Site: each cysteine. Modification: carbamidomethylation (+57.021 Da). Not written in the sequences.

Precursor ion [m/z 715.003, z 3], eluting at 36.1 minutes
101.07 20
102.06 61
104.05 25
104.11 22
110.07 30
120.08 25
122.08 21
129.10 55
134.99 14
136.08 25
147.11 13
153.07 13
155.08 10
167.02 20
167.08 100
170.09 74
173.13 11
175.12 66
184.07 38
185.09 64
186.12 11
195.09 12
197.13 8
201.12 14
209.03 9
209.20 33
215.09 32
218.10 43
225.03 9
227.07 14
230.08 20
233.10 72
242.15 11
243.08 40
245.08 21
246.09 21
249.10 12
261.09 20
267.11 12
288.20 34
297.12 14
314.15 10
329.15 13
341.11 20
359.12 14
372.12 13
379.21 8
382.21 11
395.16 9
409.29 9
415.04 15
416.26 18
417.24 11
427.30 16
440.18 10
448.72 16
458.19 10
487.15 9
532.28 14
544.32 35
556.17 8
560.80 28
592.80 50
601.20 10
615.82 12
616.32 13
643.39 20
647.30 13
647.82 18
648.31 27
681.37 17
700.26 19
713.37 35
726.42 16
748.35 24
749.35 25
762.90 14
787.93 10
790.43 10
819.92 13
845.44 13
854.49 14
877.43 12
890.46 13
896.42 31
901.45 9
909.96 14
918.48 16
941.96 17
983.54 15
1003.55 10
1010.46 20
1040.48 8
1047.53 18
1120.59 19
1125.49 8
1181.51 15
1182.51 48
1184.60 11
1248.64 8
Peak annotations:
175.12	y1+
288.20	y2+
416.26	y3+
544.32	y4+
643.39	y5+
790.43	y6+
918.48	y7+
1047.53	y8+
592.80	y9++
713.37	y11++
762.90	y12++
819.92	y13++
877.43	y14++
941.96	y15++
261.09	b2+
726.42	y6-CH4SO+
854.49	y7-CH4SO+
901.45	y7-NH3+
1120.59	y9-CH4SO+
560.80	y9-CH4SO++
1248.64	y10-CH4SO+
647.82	y10-H2O++
648.31	y10-NH3++
681.37	y11-CH4SO++
787.93	y13-CH4SO++
845.44	y14-CH4SO++
909.96	y15-CH4SO++
243.08	b2-H2O+
372.12	b3-H2O+
487.15	b4-H2O+
601.20	b5-H2O+
700.26	b6-H2O+
102.06	a1+
233.10	a2+
329.15	int DNV
341.11	int EDN-H2O
359.12	int EDN
379.21	int LQH
458.19	int EDNV
101.07	imm Q
104.05	imm M
110.07	imm H
Shortlist:
1) EMEDNVLQHEQM[Oxidation]VQQLR (high)
Calculated monoisotopic mass: 2141.9834 Da | Share of listed intensity explained: 44%
Probable second peptide in the scan: NMGDNFTDDEIR (2+), giving b2+ 246.09, y3+ 417.24, y4+ 532.28, y5+ 647.30, y6+ 748.35, y10+ 1181.51

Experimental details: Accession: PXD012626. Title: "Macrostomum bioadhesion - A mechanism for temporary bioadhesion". The sample was sourced from Macrostomum lignano. Sample conditions: strain: DV1. The enzyme used for digestion was trypsin. Tandem mass spectra were obtained on Q Exactive by means of HCD fragmentation.